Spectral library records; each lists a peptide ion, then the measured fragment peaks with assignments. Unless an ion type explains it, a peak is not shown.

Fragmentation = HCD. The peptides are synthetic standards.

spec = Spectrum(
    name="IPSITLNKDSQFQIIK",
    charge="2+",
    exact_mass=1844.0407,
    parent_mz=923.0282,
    Mz=[129.10, 147.11, 183.15, 211.14, 260.20, 280.17, 298.18, 373.28, 383.27, 393.25, 411.26, 494.30, 501.34, 512.31, 607.39, 625.39, 648.41, 717.90, 727.89, 728.38, 736.89, 739.44, 774.44, 784.43, 784.92, 793.43, 817.96, 849.98, 857.98, 863.50, 866.49, 867.52, 914.03, 914.52, 978.53, 982.56, 1106.63, 1197.65, 1220.67, 1333.75, 1344.71, 1434.79, 1472.78, 1585.86, 1634.91],
    int=[43, 88, 88, 95, 206, 108, 176, 134, 82, 75, 127, 110, 75, 163, 61, 84, 73, 147, 57, 125, 318, 126, 113, 44, 139, 399, 193, 172, 95, 158, 999, 80, 399, 673, 225, 101, 119, 46, 269, 135, 55, 234, 69, 83, 120],
    ion=["y1-H2O+", "y1+", "a2+", "b2+", "y2+", "b3-H2O+", "b3+", "y3+", "a4+", "b4-H2O+", "b4+", "b5-H2O+", "y4+", "b5+", "b6-H2O+", "b6+", "y5+", "y12++", "b13-H2O++", "b13-NH3++", "b13++", "b7+", "y13++", "b14-H2O++", "b14-NH3++", "b14++", "y14++", "b15++", "y15-NH3++", "y7+", "y15++", "b8+", "precursor-H2O++", "precursor-NH3++", "y8+", "b9+", "y9+", "b11+", "y10+", "y11+", "b12+", "y12+", "b13+", "b14+", "y14+"]
)
Confidence: 0.99

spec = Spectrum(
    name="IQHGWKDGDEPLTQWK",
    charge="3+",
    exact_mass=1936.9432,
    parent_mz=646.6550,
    Mz=[110.07, 129.10, 130.09, 147.11, 159.09, 225.12, 242.15, 333.19, 379.20, 386.72, 444.23, 562.30, 566.27, 622.30, 658.82, 750.39, 772.43, 780.37, 839.90, 848.91, 865.43, 901.46, 1073.53, 1188.54],
    int=[573, 999, 276, 637, 366, 244, 480, 454, 286, 553, 258, 502, 545, 310, 190, 228, 985, 455, 206, 872, 546, 162, 421, 288],
    ion=["imm. H", "y1-H2O+", "y1-NH3+", "y1+", "imm. W", "b2-NH3+", "b2+", "y2+", "b3+", "y6++", "y3-NH3+", "y4+", "y14+++", "b5+", "y11++", "b6+", "y6+", "y13++", "y14-H2O++", "y14++", "b7+", "y7+", "y9+", "y10+"]
)
Confidence: 0.99

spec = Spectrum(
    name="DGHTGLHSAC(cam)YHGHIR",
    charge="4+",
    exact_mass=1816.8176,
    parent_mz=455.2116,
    Mz=[110.07, 136.08, 159.08, 175.12, 195.09, 241.65, 288.20, 310.11, 310.18, 359.67, 412.20, 412.45, 413.19, 425.26, 450.17, 450.71, 450.96, 451.21, 468.18, 471.72, 482.28, 503.58, 507.24, 541.76, 549.26, 550.75, 563.25, 568.27, 581.27, 619.34, 782.41],
    int=[999, 180, 127, 246, 89, 101, 120, 112, 165, 69, 162, 148, 205, 118, 80, 136, 222, 152, 118, 124, 651, 146, 189, 75, 86, 367, 104, 69, 200, 178, 109],
    ion=["imm. H", "imm. Y", "TG internal", "y1+", "GH internal", "y4++", "y2+", "b3+", "y5++", "b7++", "y14++++", "y14++++ isotope", "y10+++", "y3+", "b5-H2O+", "precursor-H2O++++", "precursor-NH3++++", "precursor-NH3++++ isotope", "b5+", "y7++", "y4+", "y13+++", "y8++", "y9-H2O++", "y14+++", "y9++", "b6-H2O+", "y15+++", "b6+", "y5+", "y6+"]
)
Confidence: 0.99

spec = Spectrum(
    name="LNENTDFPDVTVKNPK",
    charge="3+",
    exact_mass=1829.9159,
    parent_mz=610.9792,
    Mz=[120.08, 129.10, 147.11, 199.07, 200.14, 211.11, 213.09, 216.10, 217.08, 226.08, 226.15, 228.13, 244.09, 244.17, 312.15, 331.13, 340.15, 343.71, 357.18, 358.21, 393.25, 413.20, 443.26, 460.17, 486.31, 490.28, 499.29, 572.82, 585.37, 630.33, 640.37, 671.85, 680.86, 686.42, 728.88, 729.37, 737.88, 785.50, 793.40, 793.90, 802.40, 850.91, 859.42, 900.52, 997.57, 1144.64, 1259.67],
    int=[212, 139, 51, 55, 121, 231, 185, 245, 81, 125, 60, 457, 218, 274, 102, 122, 56, 90, 99, 230, 194, 65, 59, 74, 231, 56, 877, 512, 190, 185, 56, 55, 221, 462, 77, 125, 200, 182, 125, 139, 184, 96, 173, 196, 999, 162, 93],
    ion=["imm. F", "y1-H2O+", "y1+", "TD-H2O internal", "a2+", "b2-NH3+", "PD internal", "NT internal", "TD internal", "NE-H2O internal", "y2-H2O+", "b2+", "NE internal", "y2+", "PDV internal", "NTD internal", "b3-NH3+", "y6++", "b3+", "y3+", "y7++", "PDVT internal", "TVKN internal", "ENTD internal", "y4+", "y9-H2O++", "y9++", "y10++", "y5+", "y11++", "PDVTVK internal", "y12-H2O++", "y12++", "y6+", "y13-H2O++", "y13-NH3++", "y13++", "y7+", "y14-H2O++", "y14-NH3++", "y14++", "y15-NH3++", "y15++", "y8+", "y9+", "y10+", "y11+"]
)
Confidence: 0.99